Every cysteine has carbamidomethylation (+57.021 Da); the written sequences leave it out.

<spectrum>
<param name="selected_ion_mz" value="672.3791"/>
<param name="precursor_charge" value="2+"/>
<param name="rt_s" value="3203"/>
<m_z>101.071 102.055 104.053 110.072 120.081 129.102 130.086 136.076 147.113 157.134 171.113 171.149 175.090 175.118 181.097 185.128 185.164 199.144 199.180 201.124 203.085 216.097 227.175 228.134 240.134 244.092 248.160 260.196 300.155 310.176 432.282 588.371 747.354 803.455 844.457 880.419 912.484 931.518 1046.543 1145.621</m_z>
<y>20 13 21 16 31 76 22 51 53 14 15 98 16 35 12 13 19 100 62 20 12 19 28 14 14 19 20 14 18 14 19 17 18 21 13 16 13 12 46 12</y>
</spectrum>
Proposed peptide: VVVN[Deamidated]GAGSAGVAITK, probability 99%
Mods: deamidation on N4
Elemental formula: C58H102N16O20
Error: -1.5 ppm
Intensity explained: 57%
Bonds covered: 8 of 14
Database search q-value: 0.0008
Observed mass: 1342.744 Da
Order not shown by the fragments: G5-A6, G7-A9, G10-V11, A12-I13
Peak annotations:
mz,ion
147.113,y1
248.160,y2
432.282,y4
588.371,y6
803.455,y9
931.518,y11
1046.543,y12
1145.621,y13
199.144,b2
912.484,b11
129.102,y1-H2O
130.086,y1-NH3
171.149,a2
157.134,internal AI-CO
171.113,internal VA
185.128,internal AI
216.097,internal AGS
228.134,internal AGV
244.092,internal N[Deamidated]GA

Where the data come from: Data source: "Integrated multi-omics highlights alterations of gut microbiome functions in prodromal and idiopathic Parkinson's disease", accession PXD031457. The sample: organism: human gut metagenome; material: feces. The digest was prepared with trypsin. The measurements were made on Q Exactive HF.